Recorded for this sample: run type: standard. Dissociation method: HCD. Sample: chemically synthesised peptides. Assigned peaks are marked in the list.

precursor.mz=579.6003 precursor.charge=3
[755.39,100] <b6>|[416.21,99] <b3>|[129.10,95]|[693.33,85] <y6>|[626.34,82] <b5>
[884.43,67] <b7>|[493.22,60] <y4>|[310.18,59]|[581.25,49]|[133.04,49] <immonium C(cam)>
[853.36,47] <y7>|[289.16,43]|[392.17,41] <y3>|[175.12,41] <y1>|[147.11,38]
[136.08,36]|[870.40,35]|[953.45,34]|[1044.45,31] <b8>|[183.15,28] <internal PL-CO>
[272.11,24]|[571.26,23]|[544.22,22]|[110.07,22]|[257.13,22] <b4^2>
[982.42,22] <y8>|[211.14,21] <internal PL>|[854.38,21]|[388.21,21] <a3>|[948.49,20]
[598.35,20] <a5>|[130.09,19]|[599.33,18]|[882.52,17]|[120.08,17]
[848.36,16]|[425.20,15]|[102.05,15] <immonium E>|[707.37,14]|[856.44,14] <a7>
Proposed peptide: RC(cam)VPLEEC(cam)LSTGC(cam)R
Probability correct: 99%
Chemical formula: C68H117N23O24S3
Precursor mass error: -0.8 ppm
Bond coverage: 9 of 13
Neutral mass: 1735.779 Da
Order taken from the database: R1-V3, L9-S10, G12-C13